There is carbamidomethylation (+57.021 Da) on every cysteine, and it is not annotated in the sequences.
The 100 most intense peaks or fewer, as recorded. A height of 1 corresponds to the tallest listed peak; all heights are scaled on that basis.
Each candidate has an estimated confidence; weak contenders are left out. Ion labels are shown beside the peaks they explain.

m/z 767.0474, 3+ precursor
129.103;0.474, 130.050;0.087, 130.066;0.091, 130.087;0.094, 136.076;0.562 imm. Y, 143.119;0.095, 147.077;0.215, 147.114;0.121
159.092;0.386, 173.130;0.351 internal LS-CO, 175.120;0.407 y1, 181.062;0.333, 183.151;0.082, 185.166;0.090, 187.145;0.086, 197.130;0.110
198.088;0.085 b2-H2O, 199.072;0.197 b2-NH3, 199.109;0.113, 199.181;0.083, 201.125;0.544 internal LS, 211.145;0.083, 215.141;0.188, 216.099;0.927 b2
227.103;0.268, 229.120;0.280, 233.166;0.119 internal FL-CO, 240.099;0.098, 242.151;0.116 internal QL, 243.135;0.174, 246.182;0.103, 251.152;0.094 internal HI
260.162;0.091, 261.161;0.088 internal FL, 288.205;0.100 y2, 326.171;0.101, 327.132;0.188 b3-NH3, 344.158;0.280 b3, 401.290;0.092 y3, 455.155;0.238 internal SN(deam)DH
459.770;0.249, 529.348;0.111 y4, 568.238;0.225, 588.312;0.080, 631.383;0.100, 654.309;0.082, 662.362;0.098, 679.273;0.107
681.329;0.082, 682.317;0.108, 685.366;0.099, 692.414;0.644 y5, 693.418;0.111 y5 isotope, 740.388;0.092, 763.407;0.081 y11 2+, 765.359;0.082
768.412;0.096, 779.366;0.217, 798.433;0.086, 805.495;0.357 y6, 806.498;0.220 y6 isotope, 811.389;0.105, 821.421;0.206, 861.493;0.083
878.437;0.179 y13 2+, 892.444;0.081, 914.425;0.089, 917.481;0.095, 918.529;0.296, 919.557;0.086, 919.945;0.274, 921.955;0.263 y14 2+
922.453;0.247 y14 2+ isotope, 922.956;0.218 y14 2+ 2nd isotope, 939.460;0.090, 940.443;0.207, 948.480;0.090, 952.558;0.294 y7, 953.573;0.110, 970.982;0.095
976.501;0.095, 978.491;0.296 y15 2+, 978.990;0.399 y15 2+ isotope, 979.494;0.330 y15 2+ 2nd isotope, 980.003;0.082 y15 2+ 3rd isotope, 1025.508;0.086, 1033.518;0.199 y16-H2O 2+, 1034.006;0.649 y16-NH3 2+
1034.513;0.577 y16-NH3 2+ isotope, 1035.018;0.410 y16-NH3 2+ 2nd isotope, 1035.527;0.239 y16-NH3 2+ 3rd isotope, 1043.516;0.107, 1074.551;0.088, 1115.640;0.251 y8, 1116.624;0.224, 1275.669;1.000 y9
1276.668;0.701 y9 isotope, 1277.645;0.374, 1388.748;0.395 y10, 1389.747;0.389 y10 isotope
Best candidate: SQQLSN(deam)DHICYFLYQILR
Est. probability: 85%
Monoisotopic mass: 2298.1103 Da
Precursor error: +4.4 ppm
Bonds covered: 15 of 17
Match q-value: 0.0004
Organism: Homo sapiens
Precursor neutral mass: 2298.120 Da

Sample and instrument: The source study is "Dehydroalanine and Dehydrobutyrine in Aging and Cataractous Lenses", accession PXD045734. Sample from Homo sapiens. Recorded for this sample: material: lens fiber cells; extract: urea-insoluble fraction; lens region: outer nucleus. Protease: trypsin. Instrument: Q Exactive, HCD.